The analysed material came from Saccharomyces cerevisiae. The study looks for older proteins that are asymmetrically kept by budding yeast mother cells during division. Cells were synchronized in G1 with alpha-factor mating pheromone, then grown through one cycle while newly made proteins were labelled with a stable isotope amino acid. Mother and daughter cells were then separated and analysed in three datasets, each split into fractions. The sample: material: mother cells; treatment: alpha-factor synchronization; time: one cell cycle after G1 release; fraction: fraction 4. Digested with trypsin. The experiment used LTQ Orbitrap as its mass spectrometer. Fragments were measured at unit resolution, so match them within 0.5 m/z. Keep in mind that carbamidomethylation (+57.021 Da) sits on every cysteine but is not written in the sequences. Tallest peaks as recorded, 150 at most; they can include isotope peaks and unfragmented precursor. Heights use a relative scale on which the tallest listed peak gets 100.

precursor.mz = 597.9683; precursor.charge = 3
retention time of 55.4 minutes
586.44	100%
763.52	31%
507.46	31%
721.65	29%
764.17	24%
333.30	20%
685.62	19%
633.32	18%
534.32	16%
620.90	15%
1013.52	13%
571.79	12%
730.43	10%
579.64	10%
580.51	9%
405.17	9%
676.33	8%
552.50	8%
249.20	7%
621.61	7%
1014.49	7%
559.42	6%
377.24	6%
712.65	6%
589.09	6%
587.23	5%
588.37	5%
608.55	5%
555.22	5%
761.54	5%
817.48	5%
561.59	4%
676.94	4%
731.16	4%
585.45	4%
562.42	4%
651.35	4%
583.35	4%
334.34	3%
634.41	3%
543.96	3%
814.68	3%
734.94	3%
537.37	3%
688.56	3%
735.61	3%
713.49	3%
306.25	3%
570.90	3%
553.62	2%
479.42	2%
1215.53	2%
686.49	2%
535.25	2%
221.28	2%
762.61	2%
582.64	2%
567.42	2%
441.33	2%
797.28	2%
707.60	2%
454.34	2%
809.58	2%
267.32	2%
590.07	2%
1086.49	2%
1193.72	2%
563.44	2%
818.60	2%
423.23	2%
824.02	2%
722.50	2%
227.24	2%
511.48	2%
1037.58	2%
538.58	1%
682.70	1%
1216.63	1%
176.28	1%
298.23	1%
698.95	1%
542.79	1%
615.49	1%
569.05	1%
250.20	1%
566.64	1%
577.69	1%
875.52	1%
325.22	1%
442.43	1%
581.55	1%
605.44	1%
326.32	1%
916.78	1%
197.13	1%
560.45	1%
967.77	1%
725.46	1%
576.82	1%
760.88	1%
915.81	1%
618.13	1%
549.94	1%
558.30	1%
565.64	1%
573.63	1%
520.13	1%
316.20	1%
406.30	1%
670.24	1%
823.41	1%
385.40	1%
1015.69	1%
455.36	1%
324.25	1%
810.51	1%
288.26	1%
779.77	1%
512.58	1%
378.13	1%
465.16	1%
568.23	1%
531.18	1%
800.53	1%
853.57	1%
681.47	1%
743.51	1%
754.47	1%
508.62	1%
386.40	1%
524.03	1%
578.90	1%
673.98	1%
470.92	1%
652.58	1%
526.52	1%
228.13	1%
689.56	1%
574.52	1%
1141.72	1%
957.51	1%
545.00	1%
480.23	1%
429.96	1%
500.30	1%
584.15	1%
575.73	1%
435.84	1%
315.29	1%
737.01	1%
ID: EHGVEVKPVEEPEWK
Match probability: 99%
Mods: none; Monoisotopic mass: 1790.8839 Da; Cleavages seen: 10 of 14; Source protein: Inositol hexakisphosphate and diphosphoinositol-pentakisphosphate kinase (VIP1, Q06685); Protein's organism: Saccharomyces cerevisiae; Neutral mass: 1790.883 Da; Residues whose order the peaks leave open: E1-H2, P8-V9, P12-E13, W14-K15
Fragment assignments:
| m/z | ion |
|---|---|
| 249.20 | b2-H2O |
| 306.25 | b3-H2O |
| 333.30 | y2 |
| 405.17 | b4-H2O |
| 406.30 | b4-H2O M+1 |
| 507.46 | y8^2 |
| 534.32 | b5-H2O |
| 535.25 | b5-H2O M+1 |
| 552.50 | b5 |
| 553.62 | b5 M+1 |
| 559.42 | y4 |
| 560.45 | y4 M+1 |
| 571.79 | y9^2 |
| 620.90 | y10^2 |
| 633.32 | b6-H2O |
| 634.41 | b6-H2O M+1 |
| 651.35 | b6 |
| 685.62 | y11^2 |
| 688.56 | y5 |
| 689.56 | y5 M+1 |
| 721.65 | b13-H2O^2 |
| 730.43 | b13^2 |
| 734.94 | y12^2 |
| 763.52 | y13^2 |
| 817.48 | y6 |
| 818.60 | y6 M+1 |
| 1013.52 | y8 |
| 1014.49 | y8 M+1 |